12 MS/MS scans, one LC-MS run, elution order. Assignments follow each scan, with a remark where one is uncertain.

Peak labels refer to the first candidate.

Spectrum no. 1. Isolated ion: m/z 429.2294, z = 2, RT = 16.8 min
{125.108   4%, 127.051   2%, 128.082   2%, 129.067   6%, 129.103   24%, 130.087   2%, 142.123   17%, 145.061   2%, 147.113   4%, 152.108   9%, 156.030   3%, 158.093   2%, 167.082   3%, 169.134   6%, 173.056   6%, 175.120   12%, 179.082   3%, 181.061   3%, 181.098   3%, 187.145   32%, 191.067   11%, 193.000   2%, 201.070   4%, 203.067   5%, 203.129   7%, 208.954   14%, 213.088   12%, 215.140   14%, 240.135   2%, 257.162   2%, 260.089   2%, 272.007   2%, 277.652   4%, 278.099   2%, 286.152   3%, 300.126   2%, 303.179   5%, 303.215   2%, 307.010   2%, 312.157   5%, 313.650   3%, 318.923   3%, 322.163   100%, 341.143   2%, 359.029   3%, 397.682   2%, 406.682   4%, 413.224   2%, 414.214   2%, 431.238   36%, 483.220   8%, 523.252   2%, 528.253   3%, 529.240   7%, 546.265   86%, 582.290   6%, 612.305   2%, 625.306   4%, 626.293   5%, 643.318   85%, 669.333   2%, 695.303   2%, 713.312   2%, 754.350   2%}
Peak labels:
* 175.120 = y1
* 303.179 = y2
* 431.238 = y3
* 546.265 = y4
* 643.318 = y5
* 322.163 = y5^2
* 215.140 = b2
* 158.093 = y1-NH3
* 286.152 = y2-NH3
* 413.224 = y3-H2O
* 414.214 = y3-NH3
* 528.253 = y4-H2O
* 529.240 = y4-NH3
* 626.293 = y5-NH3
* 313.650 = y5-NH3^2
* 187.145 = a2
* 213.088 = int PN[Deamidated]
Candidate: LTPN[Deamidated]QQR
Estimated confidence: secure, 99%
Elemental formula: C35H60N12O13; Stretches of unproven order: L1-T2

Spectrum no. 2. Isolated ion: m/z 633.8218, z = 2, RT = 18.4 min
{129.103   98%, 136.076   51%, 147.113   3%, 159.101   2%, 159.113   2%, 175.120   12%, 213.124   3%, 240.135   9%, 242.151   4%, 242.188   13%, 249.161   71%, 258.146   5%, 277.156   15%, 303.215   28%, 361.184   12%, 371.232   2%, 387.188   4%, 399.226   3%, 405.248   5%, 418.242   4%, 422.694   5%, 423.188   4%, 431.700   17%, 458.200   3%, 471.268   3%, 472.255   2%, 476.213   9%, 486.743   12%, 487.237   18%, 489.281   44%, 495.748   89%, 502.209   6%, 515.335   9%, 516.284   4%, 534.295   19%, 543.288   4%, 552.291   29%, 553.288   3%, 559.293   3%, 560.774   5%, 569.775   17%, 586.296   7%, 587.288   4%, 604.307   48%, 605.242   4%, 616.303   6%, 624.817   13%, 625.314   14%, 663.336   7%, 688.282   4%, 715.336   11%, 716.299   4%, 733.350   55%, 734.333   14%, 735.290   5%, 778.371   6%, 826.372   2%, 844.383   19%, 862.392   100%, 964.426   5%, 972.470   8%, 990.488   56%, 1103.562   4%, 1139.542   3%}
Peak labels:
* 147.113 = y1
* 303.215 = y2
* 418.242 = y3
* 489.281 = y4
* 604.307 = y5
* 733.350 = y6
* 862.392 = y7
* 431.700 = y7^2
* 990.488 = y8
* 495.748 = y8^2
* 552.291 = y9^2
* 277.156 = b2
* 405.248 = b3
* 534.295 = b4
* 663.336 = b5
* 778.371 = b6
* 964.426 = b8
* 560.774 = b9^2
* 129.103 = y1-H2O
* 471.268 = y4-H2O
* 472.255 = y4-NH3
* 586.296 = y5-H2O
* 715.336 = y6-H2O
* 844.383 = y7-H2O
* 422.694 = y7-H2O^2
* 423.188 = y7-NH3^2
* 972.470 = y8-H2O
* 486.743 = y8-H2O^2
* 487.237 = y8-NH3^2
* 543.288 = y9-H2O^2
* 516.284 = b4-H2O
* 249.161 = a2
* 624.817 = p-H2O^2
* 625.314 = p-NH3^2
* 240.135 = int KE-H2O
* 242.188 = int LK
* 258.146 = int KE
* 371.232 = int LKE
* 387.188 = int KEE
* 458.200 = int DAN[Deamidated]R
* 136.076 = imm(Y)
Candidate: YLKEEDAN[Deamidated]RK
Estimated confidence: secure, 99%
Elemental formula: C54H87N15O20; Stretches of unproven order: none

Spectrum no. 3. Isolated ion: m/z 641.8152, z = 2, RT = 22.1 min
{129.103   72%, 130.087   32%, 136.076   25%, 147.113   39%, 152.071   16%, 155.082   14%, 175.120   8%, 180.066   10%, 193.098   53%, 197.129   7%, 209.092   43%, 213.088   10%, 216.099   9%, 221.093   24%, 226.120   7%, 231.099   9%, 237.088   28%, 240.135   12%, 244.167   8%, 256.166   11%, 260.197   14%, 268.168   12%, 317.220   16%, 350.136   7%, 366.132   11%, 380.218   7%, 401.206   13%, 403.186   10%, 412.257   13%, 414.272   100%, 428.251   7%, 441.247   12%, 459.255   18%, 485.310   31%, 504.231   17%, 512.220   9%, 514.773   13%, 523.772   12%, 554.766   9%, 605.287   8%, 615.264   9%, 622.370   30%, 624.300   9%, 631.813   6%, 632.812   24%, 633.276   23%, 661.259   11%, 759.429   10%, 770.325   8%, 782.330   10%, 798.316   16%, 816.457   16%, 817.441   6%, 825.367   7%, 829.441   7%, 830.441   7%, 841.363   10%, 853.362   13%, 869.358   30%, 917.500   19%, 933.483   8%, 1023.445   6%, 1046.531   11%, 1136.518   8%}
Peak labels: no ion series assigned
Candidate: no peptide assigned

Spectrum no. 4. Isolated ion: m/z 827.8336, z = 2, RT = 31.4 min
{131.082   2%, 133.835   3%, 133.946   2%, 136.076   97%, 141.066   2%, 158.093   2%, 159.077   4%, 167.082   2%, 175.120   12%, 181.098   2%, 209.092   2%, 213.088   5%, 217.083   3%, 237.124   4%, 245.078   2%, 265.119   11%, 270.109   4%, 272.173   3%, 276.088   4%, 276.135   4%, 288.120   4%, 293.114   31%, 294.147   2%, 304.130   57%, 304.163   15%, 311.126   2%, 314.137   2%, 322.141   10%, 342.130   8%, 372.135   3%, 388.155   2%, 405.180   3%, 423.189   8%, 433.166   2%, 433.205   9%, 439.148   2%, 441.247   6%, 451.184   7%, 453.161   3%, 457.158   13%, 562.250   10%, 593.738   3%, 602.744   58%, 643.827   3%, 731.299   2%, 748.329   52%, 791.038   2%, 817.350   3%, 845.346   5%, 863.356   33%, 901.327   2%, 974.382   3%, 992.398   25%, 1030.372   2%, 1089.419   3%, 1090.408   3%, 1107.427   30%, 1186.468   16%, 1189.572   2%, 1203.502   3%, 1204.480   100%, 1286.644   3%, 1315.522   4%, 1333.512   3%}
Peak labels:
* 175.120 = y1
* 304.163 = y2
* 433.205 = y3
* 562.250 = y4
* 748.329 = y5
* 863.356 = y6
* 992.398 = y7
* 1107.427 = y8
* 1204.480 = y9
* 602.744 = y9^2
* 1333.512 = y10
* 159.077 = b2
* 322.141 = b3
* 451.184 = b4
* 158.093 = y1-NH3
* 731.299 = y5-NH3
* 845.346 = y6-H2O
* 974.382 = y7-H2O
* 1089.419 = y8-H2O
* 1090.408 = y8-NH3
* 1186.468 = y9-H2O
* 593.738 = y9-H2O^2
* 1315.522 = y10-H2O
* 141.066 = b2-H2O
* 304.130 = b3-H2O
* 131.082 = a2
* 294.147 = a3
* 423.189 = a4
* 213.088 = int PD
* 217.083 = int DE-CO
* 237.124 = int TY-CO
* 245.078 = int DE
* 265.119 = int TY
* 293.114 = int YE
* 342.130 = int EPD
* 457.158 = int PDED
* 136.076 = imm(Y)
Candidate: GTYEPDEDWEEQ[Deamidated]R
Estimated confidence: secure, 99%
Elemental formula: C70H95N17O30; Stretches of unproven order: G1-T2

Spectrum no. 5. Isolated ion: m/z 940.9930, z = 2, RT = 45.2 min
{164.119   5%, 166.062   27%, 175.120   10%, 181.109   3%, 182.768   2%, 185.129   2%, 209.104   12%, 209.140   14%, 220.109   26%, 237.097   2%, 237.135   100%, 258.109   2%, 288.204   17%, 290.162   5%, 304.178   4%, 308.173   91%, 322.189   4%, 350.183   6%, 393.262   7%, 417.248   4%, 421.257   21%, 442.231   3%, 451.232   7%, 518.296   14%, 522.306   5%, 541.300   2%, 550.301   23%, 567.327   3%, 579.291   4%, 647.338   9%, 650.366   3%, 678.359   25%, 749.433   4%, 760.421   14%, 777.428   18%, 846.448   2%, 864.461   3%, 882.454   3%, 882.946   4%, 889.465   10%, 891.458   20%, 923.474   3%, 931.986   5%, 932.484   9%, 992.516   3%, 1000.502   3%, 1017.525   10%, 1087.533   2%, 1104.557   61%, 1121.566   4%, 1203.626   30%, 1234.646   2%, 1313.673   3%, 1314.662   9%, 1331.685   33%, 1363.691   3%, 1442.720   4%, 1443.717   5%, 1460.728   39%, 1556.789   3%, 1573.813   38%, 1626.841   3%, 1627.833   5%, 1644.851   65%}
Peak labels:
* 175.120 = y1
* 288.204 = y2
* 417.248 = y3
* 518.296 = y4
* 647.338 = y5
* 760.421 = y6
* 889.465 = y7
* 1017.525 = y8
* 1104.557 = y9
* 1203.626 = y10
* 1331.685 = y11
* 1460.728 = y12
* 1573.813 = y13
* 1644.851 = y14
* 891.458 = y15^2
* 237.135 = b2
* 308.173 = b3
* 421.257 = b4
* 550.301 = b5
* 678.359 = b6
* 777.428 = b7
* 864.461 = b8
* 992.516 = b9
* 1121.566 = b10
* 1234.646 = b11
* 1363.691 = b12
* 1000.502 = y8-NH3
* 1087.533 = y9-NH3
* 1313.673 = y11-H2O
* 1314.662 = y11-NH3
* 1442.720 = y12-H2O
* 1556.789 = y13-NH3
* 1626.841 = y14-H2O
* 1627.833 = y14-NH3
* 882.454 = y15-H2O^2
* 882.946 = y15-NH3^2
* 290.162 = b3-H2O
* 846.448 = b8-H2O
* 209.140 = a2
* 393.262 = a4
* 522.306 = a5
* 650.366 = a6
* 749.433 = a7
* 931.986 = p-H2O^2
* 932.484 = p-NH3^2
* 181.109 = int HA-CO
* 185.129 = int AL
* 209.104 = int HA
* 258.109 = int EQ
* 322.189 = int HAL
* 442.231 = int ALEQ
* 451.232 = int HALE
* 1443.717 = y12-H2O iso1
Candidate: VHALEQVSQELETQ[Deamidated]LR
Estimated confidence: secure, 99%
Elemental formula: C80H133N23O29; Stretches of unproven order: none

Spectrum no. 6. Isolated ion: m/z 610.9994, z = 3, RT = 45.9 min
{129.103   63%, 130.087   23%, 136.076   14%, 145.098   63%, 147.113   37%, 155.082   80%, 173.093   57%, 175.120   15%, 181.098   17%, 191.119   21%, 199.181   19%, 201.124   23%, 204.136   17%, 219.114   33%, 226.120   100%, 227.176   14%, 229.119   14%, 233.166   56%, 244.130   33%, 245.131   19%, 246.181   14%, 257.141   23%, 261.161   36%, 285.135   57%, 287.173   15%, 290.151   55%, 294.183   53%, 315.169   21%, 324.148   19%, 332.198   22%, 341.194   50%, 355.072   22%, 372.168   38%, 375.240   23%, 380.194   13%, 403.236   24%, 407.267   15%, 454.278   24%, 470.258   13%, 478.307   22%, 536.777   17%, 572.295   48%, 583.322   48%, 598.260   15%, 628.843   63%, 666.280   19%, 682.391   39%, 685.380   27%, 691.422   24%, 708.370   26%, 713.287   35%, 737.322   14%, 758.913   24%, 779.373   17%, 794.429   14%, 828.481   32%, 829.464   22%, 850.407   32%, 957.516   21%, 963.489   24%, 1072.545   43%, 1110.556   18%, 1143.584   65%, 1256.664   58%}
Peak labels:
* 147.113 = y1
* 294.183 = y2
* 407.267 = y3
* 204.136 = y3^2
* 478.307 = y4
* 691.422 = y6
* 828.481 = y7
* 957.516 = y8
* 1072.545 = y9
* 536.777 = y9^2
* 1143.584 = y10
* 572.295 = y10^2
* 1256.664 = y11
* 628.843 = y11^2
* 685.380 = y12^2
* 758.913 = y13^2
* 794.429 = y14^2
* 173.093 = b2
* 244.130 = b3
* 315.169 = b4
* 129.103 = y1-H2O
* 130.087 = y1-NH3
* 470.258 = y8-H2O^2
* 155.082 = b2-H2O
* 226.120 = b3-H2O
* 145.098 = a2
* 287.173 = a4
* 191.119 = int AF-CO
* 199.181 = int IL-CO
* 219.114 = int AF
* 227.176 = int IL
* 233.166 = int FI-CO
* 261.161 = int FI
* 290.151 = int AAF
* 332.198 = int AFI
* 403.236 = int AAFI
Candidate: ATAAFILAN[Deamidated]EHNVALFK
Estimated confidence: secure, 98%
Elemental formula: C85H131N21O24; Stretches of unproven order: A1-T2, N12-V13

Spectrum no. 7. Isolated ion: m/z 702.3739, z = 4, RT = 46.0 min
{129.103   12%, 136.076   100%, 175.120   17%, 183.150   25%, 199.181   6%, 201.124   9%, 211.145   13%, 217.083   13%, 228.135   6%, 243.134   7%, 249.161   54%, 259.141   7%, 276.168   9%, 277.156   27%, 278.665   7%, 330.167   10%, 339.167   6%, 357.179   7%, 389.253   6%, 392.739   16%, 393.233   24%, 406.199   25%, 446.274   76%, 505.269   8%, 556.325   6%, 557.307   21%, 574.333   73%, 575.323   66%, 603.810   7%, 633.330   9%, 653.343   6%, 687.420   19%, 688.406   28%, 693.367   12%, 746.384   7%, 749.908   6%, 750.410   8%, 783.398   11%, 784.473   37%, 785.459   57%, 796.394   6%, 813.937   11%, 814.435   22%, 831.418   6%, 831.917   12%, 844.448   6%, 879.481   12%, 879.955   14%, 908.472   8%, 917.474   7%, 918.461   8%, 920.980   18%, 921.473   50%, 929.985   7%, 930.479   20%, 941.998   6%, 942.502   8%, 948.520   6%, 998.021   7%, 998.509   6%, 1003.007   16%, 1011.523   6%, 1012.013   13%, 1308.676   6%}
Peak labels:
* 175.120 = y1
* 276.168 = y2
* 389.253 = y3
* 446.274 = y4
* 574.333 = y5
* 687.420 = y6
* 784.473 = y7
* 392.739 = y7^2
* 1308.676 = y11
* 941.998 = y16^2
* 277.156 = b2
* 406.199 = b3
* 505.269 = b4
* 633.330 = b5
* 796.394 = b6
* 693.367 = b11^2
* 749.908 = b12^2
* 814.435 = b13^2
* 879.955 = b14^2
* 930.479 = b15^2
* 1012.013 = b16^2
* 844.448 = b21^3
* 556.325 = y5-H2O
* 557.307 = y5-NH3
* 278.665 = y5-H2O^2
* 259.141 = b2-H2O
* 921.473 = b15-H2O^2
* 1003.007 = b16-H2O^2
* 249.161 = a2
* 183.150 = int PL-CO
* 211.145 = int PL
* 228.135 = int VQ
* 243.134 = int LE
* 339.167 = int EVQ-H2O
* 357.179 = int EVQ
* 136.076 = imm(Y)
* 750.410 = b12^2 iso1
* 942.502 = y16^2 iso1
Candidate: YLEVQYKPQVHIQ[Deamidated]MTYPLQGLTR
Estimated confidence: probable, 95%
Elemental formula: C129H200N32O36S; Stretches of unproven order: Y1-L2, P8-H11

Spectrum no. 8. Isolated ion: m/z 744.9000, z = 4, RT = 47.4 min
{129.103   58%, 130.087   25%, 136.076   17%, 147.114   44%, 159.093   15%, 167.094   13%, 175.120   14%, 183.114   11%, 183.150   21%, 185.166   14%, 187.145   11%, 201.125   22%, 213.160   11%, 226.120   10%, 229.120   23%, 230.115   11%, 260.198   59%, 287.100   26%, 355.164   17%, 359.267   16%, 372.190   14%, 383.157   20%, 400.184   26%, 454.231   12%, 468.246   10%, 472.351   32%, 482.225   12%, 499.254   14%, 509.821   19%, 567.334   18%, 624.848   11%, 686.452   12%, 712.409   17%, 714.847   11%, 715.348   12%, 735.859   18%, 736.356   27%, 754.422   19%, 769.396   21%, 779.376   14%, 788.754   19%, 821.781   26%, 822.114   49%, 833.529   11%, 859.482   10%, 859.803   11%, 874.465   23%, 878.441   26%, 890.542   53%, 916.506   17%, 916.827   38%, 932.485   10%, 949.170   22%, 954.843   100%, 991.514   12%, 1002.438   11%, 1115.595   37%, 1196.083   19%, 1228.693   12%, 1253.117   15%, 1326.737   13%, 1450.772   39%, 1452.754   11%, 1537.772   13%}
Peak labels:
* 147.114 = y1
* 260.198 = y2
* 359.267 = y3
* 472.351 = y4
* 686.452 = y6
* 890.542 = y8
* 509.821 = y9^2
* 567.334 = y10^2
* 624.848 = y11^2
* 1537.772 = y14
* 769.396 = y14^2
* 874.465 = y16^2
* 788.754 = y21^3
* 821.781 = y22^3
* 859.482 = y23^3
* 916.506 = y25^3
* 954.843 = y26^3
* 229.120 = b2
* 400.184 = b4
* 129.103 = y1-H2O
* 130.087 = y1-NH3
* 383.157 = b4-NH3
* 754.422 = b14-H2O^2
* 201.125 = a2
* 372.190 = a4
* 185.166 = int LV-CO
* 213.160 = int LV
* 287.100 = int DGN
* 136.076 = imm(Y)
* 822.114 = y22^3 iso1
Candidate: IDGNLVVRPYTPISSDDDKGFVDLVIK via the M+1 peak
Estimated confidence: uncertain, 45%
Other possibilities: IDGN[Deamidated]LVVRPYTPISSDDDKGFVDLVIK [uncertain, 40%]; anything else [outside chance, 15%]

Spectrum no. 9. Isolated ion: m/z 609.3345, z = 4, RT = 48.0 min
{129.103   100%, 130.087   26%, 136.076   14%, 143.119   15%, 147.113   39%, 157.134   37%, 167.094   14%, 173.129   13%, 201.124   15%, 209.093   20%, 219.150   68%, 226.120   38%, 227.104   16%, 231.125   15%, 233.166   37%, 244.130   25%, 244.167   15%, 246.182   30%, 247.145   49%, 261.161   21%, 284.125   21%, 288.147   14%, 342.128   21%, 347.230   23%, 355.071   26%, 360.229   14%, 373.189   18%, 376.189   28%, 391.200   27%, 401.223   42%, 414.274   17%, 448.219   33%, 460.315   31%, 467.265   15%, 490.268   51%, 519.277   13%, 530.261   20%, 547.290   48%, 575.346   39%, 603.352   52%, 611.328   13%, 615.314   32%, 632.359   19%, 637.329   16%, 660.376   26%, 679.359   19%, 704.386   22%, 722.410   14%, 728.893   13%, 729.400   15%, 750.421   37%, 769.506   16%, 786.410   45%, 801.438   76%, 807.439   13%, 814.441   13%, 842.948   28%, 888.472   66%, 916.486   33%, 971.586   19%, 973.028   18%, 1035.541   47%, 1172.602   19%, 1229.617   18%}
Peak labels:
* 147.113 = y1
* 246.182 = y2
* 347.230 = y3
* 460.315 = y4
* 575.346 = y5
* 704.386 = y6
* 801.438 = y7
* 401.223 = y7^2
* 888.472 = y8
* 1035.541 = y9
* 1229.617 = y10
* 615.314 = y10^2
* 679.359 = y11^2
* 728.893 = y12^2
* 786.410 = y13^2
* 842.948 = y14^2
* 916.486 = y15^2
* 611.328 = y15^3
* 973.028 = y16^2
* 244.130 = b2
* 391.200 = b3
* 490.268 = b4
* 603.352 = b5
* 750.421 = b6
* 467.265 = b11^3
* 129.103 = y1-H2O
* 130.087 = y1-NH3
* 226.120 = b2-H2O
* 227.104 = b2-NH3
* 373.189 = b3-H2O
* 173.129 = int TV-CO
* 201.124 = int TV
* 219.150 = int FV-CO
* 233.166 = int IF-CO
* 247.145 = int FV
* 261.161 = int IF
* 342.128 = int PED
* 360.229 = int FVI
* 376.189 = int FLD
* 729.400 = y12^2 iso1
Candidate: DKFVIFLDVKH[Carbamidomethyl]FSPEDLTVK
Estimated confidence: favoured, 70%
Other possibilities: anything else [outside chance, 30%]

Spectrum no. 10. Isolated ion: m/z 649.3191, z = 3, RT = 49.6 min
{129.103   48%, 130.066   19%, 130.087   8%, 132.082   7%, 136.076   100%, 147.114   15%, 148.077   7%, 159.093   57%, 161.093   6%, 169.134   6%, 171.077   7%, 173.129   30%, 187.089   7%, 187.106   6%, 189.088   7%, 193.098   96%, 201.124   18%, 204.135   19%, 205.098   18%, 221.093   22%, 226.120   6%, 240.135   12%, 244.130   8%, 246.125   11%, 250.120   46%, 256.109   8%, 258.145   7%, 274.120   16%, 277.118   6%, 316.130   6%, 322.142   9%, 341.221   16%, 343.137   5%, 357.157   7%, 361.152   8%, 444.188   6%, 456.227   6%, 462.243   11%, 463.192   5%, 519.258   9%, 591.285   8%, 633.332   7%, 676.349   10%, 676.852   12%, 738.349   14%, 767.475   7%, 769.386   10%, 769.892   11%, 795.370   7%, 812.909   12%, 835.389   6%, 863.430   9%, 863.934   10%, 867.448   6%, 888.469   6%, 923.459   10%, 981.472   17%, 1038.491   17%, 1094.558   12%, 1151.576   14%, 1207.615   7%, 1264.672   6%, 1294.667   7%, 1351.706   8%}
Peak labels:
* 147.114 = y1
* 462.243 = y3
* 591.285 = y4
* 738.349 = y5
* 923.459 = y6
* 1038.491 = y7
* 1151.576 = y8
* 1264.672 = y9
* 1351.706 = y10
* 676.349 = y10^2
* 769.386 = y11^2
* 812.909 = y12^2
* 863.430 = y13^2
* 221.093 = b2
* 322.142 = b3
* 795.370 = b7
* 129.103 = y1-H2O
* 130.087 = y1-NH3
* 258.145 = y2-H2O
* 130.066 = y2-NH3^2
* 193.098 = a2
* 161.093 = int TS-CO
* 171.077 = int TS-H2O
* 173.129 = int SL-CO
* 189.088 = int TS
* 201.124 = int SL
* 246.125 = int SW-CO
* 256.109 = int SW-H2O
* 274.120 = int SW
* 277.118 = int FE
* 316.130 = int EW
* 361.152 = int SWS
* 136.076 = imm(Y)
* 159.093 = imm(W)
* 676.852 = y10^2 iso1
* 769.892 = y11^2 iso1
* 863.934 = y13^2 iso1
Candidate: GYTSWSLLDK[Carbamidomethyl]FEWEK
Estimated confidence: favoured, 70%
Other possibilities: anything else [outside chance, 30%]

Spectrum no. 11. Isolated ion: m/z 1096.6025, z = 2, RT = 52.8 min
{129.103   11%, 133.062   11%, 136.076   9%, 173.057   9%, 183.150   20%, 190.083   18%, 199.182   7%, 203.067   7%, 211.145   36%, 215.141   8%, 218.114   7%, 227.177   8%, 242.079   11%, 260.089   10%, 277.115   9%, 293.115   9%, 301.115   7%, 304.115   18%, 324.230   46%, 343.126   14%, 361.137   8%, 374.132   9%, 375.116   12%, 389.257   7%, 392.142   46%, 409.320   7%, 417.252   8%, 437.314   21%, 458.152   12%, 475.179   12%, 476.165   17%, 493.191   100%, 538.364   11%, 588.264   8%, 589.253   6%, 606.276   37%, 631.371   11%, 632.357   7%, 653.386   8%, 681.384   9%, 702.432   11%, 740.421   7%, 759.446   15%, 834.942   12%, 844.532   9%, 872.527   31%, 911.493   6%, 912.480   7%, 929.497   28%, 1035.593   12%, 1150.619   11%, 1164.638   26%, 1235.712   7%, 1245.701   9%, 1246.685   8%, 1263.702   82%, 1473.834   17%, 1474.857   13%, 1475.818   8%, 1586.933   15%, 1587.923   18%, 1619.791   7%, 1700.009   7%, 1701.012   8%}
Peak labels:
* 133.062 = y1
* 190.083 = y2
* 277.115 = y3
* 392.142 = y4
* 493.191 = y5
* 606.276 = y6
* 929.497 = y9
* 389.257 = b3
* 759.446 = b7
* 872.527 = b8
* 1035.593 = b9
* 1164.638 = b10
* 1263.702 = b11
* 632.357 = b11^2
* 1473.834 = b13
* 1586.933 = b14
* 1700.009 = b15
* 173.057 = y2-NH3
* 260.089 = y3-NH3
* 374.132 = y4-H2O
* 375.116 = y4-NH3
* 475.179 = y5-H2O
* 476.165 = y5-NH3
* 588.264 = y6-H2O
* 589.253 = y6-NH3
* 911.493 = y9-H2O
* 1245.701 = b11-H2O
* 1246.685 = b11-NH3
* 844.532 = a8
* 1235.712 = a11
* 183.150 = int PI-CO
* 199.182 = int II-CO
* 203.067 = int DS
* 211.145 = int PI
* 215.141 = int IT
* 227.177 = int II
* 293.115 = int YE
* 304.115 = int TDS
* 324.230 = int PII
* 361.137 = int TDSG
* 437.314 = int PIII
* 538.364 = int PIIIT
* 653.386 = int PIIITD
* 136.076 = imm(Y)
* 1587.923 = b14 iso1
* 1701.012 = b15 iso1
Candidate: IKFLEAGIYEVPIIITDSGN
Estimated confidence: secure, 99%
Elemental formula: C102H162N22O31; Stretches of unproven order: I1-F3, L4-G7, P12-I13

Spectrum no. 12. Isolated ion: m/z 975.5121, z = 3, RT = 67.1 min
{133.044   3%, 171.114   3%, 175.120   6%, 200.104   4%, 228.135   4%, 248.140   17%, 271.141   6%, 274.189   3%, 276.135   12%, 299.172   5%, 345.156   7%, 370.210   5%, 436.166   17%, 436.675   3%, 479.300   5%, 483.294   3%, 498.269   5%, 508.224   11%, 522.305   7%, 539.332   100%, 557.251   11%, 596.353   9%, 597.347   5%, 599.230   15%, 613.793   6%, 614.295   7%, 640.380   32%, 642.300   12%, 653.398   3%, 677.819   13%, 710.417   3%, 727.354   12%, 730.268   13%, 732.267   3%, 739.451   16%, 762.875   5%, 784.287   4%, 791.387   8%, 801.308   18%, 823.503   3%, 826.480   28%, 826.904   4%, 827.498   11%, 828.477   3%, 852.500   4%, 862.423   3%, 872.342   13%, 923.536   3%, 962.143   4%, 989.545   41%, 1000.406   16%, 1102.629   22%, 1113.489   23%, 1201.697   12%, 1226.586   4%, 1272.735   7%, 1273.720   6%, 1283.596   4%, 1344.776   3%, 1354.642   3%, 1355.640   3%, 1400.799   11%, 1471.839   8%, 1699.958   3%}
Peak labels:
* 175.120 = y1
* 274.189 = y2
* 539.332 = y5
* 640.380 = y6
* 739.451 = y7
* 826.480 = y8
* 989.545 = y9
* 1102.629 = y10
* 1201.697 = y11
* 1272.735 = y12
* 1400.799 = y14
* 1471.839 = y15
* 276.135 = b2
* 436.166 = b3
* 599.230 = b4
* 730.268 = b5
* 801.308 = b6
* 872.342 = b7
* 1000.406 = b8
* 1113.489 = b9
* 1226.586 = b10
* 1283.596 = b11
* 1354.642 = b12
* 522.305 = y5-NH3
* 248.140 = a2
* 171.114 = int LG
* 200.104 = int AQ
* 228.135 = int GAV
* 271.141 = int AAQ
* 299.172 = int GAVA
* 133.044 = imm(C(cam))
* 1355.640 = b12 iso1
Candidate: [Carbamidomethyl]-AFC[Carbamidomethyl]YMAAQLLGAVAGAAVLYSVTPPAVR
Estimated confidence: favoured, 65%
Other possibilities: anything else [outside chance, 35%]

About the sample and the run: Sample from Homo sapiens. Conditions of this sample: material: lens fiber cells; extract: urea-insoluble fraction; lens region: inner nucleus. Protease used: trypsin. Fragmentation was carried out by HCD, with Q Exactive as the instrument.